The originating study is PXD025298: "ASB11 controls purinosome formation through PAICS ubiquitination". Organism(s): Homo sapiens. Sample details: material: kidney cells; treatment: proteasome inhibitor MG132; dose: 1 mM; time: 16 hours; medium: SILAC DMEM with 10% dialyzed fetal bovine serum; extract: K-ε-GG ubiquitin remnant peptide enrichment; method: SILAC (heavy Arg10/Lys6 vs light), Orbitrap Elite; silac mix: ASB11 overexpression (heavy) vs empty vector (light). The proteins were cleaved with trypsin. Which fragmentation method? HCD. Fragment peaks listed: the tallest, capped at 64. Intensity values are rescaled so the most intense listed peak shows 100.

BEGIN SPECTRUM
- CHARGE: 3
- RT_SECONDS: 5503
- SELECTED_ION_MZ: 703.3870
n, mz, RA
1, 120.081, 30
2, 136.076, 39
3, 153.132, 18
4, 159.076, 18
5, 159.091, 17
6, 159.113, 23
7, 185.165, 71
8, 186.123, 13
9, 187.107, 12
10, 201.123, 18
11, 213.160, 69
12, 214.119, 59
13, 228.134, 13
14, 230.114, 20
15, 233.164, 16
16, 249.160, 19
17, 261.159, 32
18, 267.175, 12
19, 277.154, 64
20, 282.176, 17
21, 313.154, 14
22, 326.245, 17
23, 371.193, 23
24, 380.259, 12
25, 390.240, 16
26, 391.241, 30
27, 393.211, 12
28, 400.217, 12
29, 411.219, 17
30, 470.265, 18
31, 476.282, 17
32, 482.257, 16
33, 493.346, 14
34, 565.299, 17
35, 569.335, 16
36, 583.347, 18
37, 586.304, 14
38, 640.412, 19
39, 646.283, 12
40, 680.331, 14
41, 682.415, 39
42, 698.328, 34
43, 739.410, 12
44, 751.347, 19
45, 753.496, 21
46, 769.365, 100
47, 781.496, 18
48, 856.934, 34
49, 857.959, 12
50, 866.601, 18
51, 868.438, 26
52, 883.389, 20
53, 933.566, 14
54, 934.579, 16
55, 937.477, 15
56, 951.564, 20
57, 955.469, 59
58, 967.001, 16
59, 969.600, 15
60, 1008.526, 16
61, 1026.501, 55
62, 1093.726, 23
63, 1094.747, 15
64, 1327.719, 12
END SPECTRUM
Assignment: LVLEQVVTSIASVADTAEEK[Label:13C(6)] (confidence 99%)
PTMs: a heavy SILAC label on K20 | Calculated mass: 2107.1356 Da | From protein: Importin-5 (IPO5, O00410) | Location: 507-526 | Taxon: Homo sapiens | Observed mass: 2107.139 Da
Fragment ions:
153.13 → y1
159.08 → AS internal
159.11 → SV-CO internal
185.17 → a2
187.11 → SV internal
201.12 → VT internal
213.16 → b2
228.13 → QV internal
282.18 → y2
326.25 → b3
371.19 → LEQ internal
393.21 → y3-H2O
411.22 → y3
470.27 → VLEQ internal
482.26 → y4
565.30 → y5-H2O
583.35 → b5
680.33 → y6-H2O
682.42 → b6
698.33 → y6
769.37 → y7
868.44 → y8
951.56 → b9-H2O
955.47 → y9
1026.50 → y10